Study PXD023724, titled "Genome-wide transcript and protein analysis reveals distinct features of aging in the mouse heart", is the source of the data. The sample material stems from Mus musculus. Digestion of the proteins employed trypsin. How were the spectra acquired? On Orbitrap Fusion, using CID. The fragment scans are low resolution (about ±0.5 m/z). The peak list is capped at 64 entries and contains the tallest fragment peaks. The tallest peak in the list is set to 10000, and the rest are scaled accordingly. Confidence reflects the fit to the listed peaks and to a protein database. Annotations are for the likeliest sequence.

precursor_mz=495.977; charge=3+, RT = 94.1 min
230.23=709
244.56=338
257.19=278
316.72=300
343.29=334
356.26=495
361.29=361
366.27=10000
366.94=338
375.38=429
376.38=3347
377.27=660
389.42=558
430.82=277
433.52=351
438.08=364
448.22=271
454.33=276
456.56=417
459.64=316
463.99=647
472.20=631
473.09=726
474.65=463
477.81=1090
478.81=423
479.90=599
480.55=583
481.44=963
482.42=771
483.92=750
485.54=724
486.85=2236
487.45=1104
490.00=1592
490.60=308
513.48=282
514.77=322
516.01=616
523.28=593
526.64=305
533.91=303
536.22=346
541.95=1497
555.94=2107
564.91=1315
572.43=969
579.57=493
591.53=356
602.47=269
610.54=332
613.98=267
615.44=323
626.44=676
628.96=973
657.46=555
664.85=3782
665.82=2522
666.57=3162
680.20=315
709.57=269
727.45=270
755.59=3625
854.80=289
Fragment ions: -
What it could be: unassigned